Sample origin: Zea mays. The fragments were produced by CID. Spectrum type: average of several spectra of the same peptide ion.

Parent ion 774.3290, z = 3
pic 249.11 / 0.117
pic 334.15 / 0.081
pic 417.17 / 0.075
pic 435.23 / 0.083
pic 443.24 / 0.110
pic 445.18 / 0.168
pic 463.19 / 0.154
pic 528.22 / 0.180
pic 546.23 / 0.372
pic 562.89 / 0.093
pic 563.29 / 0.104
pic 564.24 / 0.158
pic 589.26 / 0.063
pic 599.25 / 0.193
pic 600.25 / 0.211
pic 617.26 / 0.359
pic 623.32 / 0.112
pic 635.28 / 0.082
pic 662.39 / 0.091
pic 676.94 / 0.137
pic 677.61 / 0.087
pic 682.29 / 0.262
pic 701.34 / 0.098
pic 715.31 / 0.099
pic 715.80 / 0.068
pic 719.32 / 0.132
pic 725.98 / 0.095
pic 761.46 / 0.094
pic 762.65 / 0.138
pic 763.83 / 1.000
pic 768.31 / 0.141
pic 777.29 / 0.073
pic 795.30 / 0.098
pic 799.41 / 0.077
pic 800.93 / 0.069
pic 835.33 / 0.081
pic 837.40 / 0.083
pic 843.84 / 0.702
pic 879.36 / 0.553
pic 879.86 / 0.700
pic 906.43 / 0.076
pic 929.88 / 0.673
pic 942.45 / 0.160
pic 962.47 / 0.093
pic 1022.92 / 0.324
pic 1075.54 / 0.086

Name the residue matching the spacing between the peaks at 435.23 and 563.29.
Delta = 128.06; match: glutamine (Q) (residue mass 128.06).

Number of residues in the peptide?
17 residues long.

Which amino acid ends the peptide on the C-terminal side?
Arginine (R).

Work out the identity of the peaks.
{"334.15": "internal-FW", "435.23": "y3", "445.18": "b3-18", "463.19": "b3", "546.23": "b4-18", "563.29": "y4", "564.24": "b4", "617.26": "b5-18", "635.28": "b5", "682.29": "y15(3+)", "715.31": "y10(2+)", "715.80": "y10(2+) M+1", "763.83": "y11(2+)", "768.31": "precursor-18(3+)", "777.29": "b6-18", "795.30": "b6", "799.41": "y6", "835.33": "y12-17(2+)", "843.84": "y12(2+)", "879.36": "y13(2+)", "879.86": "y13(2+) M+1", "929.88": "y14(2+)", "962.47": "y7", "1022.92": "y15(2+)"}

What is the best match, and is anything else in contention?
#1 EFWTAC[+57.0215]PFC[+57.0215]C[+57.0215]YVHQYPR | high